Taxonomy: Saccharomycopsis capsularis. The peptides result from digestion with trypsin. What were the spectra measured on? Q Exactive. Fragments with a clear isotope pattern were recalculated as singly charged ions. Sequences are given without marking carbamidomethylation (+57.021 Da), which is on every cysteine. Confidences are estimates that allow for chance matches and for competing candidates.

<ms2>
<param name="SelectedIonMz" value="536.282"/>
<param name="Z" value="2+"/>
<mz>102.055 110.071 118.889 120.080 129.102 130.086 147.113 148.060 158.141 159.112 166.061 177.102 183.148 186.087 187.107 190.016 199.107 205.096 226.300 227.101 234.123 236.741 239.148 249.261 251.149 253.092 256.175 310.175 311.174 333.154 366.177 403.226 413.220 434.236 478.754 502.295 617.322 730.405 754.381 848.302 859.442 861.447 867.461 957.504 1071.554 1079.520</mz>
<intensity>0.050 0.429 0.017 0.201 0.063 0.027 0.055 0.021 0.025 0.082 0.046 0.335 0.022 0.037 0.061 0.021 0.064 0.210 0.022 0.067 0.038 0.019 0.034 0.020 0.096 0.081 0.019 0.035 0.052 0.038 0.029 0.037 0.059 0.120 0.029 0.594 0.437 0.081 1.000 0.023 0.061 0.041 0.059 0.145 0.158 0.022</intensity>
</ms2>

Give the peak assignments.
imm. E (102.055); imm. H (110.071); imm. F (120.080); y1 (148.060); a2 (177.102); b2 (205.096); int. LH (251.149); int. HD (253.092); int. VR (256.175); int. LHD (366.177); y3 (403.226); b7^2+ (413.220); y7^2+ (434.236); y4 (502.295); y5 (617.322); y6 (754.381); y7 (867.461); p (1071.554)

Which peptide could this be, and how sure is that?
GFLHDVRVE
Posterior probability: 0.99
Alternative assignments: none

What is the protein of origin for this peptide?
Pyruvate dehydrogenase E1 component subunit alpha (DASC09_014810, A0AAV5QHQ6, Saccharomycopsis crataegensis), residues 397 to 405.

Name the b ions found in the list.
b2 and b7.

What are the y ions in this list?
y1, y3, y4, y5, y6 and y7.

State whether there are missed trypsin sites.
The enzyme failed to cut after R7, giving a count of 1.